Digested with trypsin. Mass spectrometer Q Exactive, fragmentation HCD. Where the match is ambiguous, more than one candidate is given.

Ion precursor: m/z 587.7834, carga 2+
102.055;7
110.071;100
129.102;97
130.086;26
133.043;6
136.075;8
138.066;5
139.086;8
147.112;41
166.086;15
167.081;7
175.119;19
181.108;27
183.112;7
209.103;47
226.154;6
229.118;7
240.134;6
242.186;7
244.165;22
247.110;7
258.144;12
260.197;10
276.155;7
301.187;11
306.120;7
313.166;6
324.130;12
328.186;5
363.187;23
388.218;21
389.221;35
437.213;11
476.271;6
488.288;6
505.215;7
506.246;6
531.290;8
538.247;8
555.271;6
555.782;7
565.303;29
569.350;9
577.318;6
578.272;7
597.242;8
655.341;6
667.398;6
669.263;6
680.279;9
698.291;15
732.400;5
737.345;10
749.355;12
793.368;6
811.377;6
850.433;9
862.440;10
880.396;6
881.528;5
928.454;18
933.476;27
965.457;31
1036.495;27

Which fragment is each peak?
* 147.112 = y1 +K
* 260.197 = y2 +I
* 655.341 = y5 +EHE
* 928.454 = y7 +C(+57.02)I
* 538.247 = y8²⁺ +M(+15.99)
* 247.110 = b2 +VM(+15.99)
* 129.102 = y1-H2O
* 130.086 = y1-NH3
* 242.186 = y2-H2O
* 506.246 = y8-CH4SO²⁺
* 183.112 = b2-CH4SO
* 555.782 = precursor-CH4SO²⁺
* 102.055 = Imm-E
* 110.071 = Imm-H
* 133.043 = Imm-C(cam)

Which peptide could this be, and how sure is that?
VM(+15.99)C(+57.02)IEHEIK
Match confidence: 99%

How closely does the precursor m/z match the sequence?
By calculation the m/z is 587.7834, which means an error of 0.0 ppm.

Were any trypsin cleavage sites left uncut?
The peptide contains none.

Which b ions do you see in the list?
b2.

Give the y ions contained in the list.
y1, y2, y5, y7 and y8.